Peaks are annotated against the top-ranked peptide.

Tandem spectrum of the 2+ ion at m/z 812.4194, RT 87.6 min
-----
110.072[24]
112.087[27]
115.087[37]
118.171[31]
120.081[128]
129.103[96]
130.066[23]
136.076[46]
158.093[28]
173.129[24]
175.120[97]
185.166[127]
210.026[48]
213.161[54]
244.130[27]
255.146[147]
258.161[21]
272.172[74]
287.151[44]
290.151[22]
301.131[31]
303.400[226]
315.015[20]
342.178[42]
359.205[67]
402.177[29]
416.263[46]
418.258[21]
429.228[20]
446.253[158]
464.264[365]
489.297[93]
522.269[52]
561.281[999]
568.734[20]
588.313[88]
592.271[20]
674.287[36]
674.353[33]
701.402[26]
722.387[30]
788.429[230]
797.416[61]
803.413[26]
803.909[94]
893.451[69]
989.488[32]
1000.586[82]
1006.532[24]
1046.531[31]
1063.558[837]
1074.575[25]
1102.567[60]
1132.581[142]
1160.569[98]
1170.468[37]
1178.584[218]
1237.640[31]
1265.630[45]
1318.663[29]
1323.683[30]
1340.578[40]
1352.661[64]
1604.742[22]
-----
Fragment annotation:
112.087	immonium R-NH3
115.087	a(2)
120.081	immonium F
136.076	immonium Y
158.093	y(1)-NH3
175.120	y(1)
255.146	y(2)-NH3
272.172	y(2)
290.151	b(3)
342.178	y(3)-NH3
359.205	y(3)
418.258	a(4)
429.228	b(4)-NH3
446.253	b(4)
522.269	y(4)
561.281	b(5)
722.387	y(6)
803.413	prec-H2O^2
803.909	prec-NH3^2
893.451	y(8)
989.488	b(10)
1006.532	y(9)
1046.531	y(10)-NH3
1063.558	y(10)
1074.575	a(11)
1102.567	b(11)
1160.569	y(11)-H2O
1178.584	y(11)
1237.640	a(12)
1265.630	b(12)
1352.661	b(13)
Rank 1: AAFRN[+0.9840]GLGNSIYSPR
Match confidence: 0.99
Calculated monoisotopic mass: 1622.8165 Da
Intensity explained: 62%
From protein: AT02348p (UQCR-C2, Q9VV75)
Protein's organism: Drosophila melanogaster
Residues whose order the peaks leave open: A1-F3, G8-N9

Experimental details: Organism of origin: Drosophila melanogaster. Digested with trypsin. Fragmentation was done with HCD.